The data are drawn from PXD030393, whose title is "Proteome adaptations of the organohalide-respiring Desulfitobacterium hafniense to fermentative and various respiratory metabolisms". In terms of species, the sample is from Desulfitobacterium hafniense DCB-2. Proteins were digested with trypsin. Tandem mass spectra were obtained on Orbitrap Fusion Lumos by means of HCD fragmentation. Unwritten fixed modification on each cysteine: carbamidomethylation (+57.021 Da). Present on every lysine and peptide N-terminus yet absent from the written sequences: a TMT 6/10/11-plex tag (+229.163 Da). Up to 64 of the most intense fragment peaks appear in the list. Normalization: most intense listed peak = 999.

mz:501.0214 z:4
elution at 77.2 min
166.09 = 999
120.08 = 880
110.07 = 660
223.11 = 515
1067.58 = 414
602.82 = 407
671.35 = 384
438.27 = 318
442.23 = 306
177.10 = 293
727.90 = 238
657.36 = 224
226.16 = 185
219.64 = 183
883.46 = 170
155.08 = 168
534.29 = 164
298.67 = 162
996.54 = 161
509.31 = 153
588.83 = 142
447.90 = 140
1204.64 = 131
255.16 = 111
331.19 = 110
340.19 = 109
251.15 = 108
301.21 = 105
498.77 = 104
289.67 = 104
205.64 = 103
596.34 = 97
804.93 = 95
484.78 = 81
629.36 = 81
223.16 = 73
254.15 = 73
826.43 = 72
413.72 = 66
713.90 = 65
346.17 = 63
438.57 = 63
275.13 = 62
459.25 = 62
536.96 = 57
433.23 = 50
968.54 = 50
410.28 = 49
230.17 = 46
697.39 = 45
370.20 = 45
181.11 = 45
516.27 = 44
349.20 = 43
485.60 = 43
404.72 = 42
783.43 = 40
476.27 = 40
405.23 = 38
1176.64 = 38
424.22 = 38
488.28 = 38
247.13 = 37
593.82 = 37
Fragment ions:
166.09	y(1)
223.11	y(2)
301.21	b(1)
438.27	b(2)
219.64	b(2)(2+)
509.31	b(3)
255.16	b(3)(2+)
596.34	b(4)
298.67	b(4)(2+)
697.39	b(5)
349.20	b(5)(2+)
826.43	b(6)
413.72	b(6)(2+)
883.46	b(7)
442.23	b(7)(2+)
996.54	b(8)
498.77	b(8)(2+)
1067.58	b(9)
534.29	b(9)(2+)
1204.64	b(10)
602.82	b(10)(2+)
671.35	b(11)(2+)
447.90	b(11)(3+)
727.90	b(12)(2+)
485.60	b(12)(3+)
804.93	b(14)(2+)
536.96	b(14)(3+)
289.67	b(4)-18(2+)
340.19	b(5)-18(2+)
404.72	b(6)-18(2+)
433.23	b(7)-18(2+)
593.82	b(10)-18(2+)
410.28	a(2)
968.54	a(8)
1176.64	a(10)
155.08	internal-PG
223.16	internal-HL-28
247.13	internal-HH-28
251.15	internal-HL
254.15	internal-PGV
275.13	internal-HH
346.17	internal-AHH
405.23	internal-HLPG
459.25	internal-IAHH
110.07	immonium H
120.08	immonium F
230.17	cleaved tag
Leading candidate: AHASTEGIAHHLPGVAGF [99%]
Modifications: only the fixed ones
Formula: C87[13C]4H138N25[15N]O25
Intensity explained: 84%
Protein: Phosphoglycerate kinase (pgk, B8FXW2)
Residues: 154-171
Neutral mass: 2000.056 Da
Residues the ladder does not order: P13-G14, V15-A16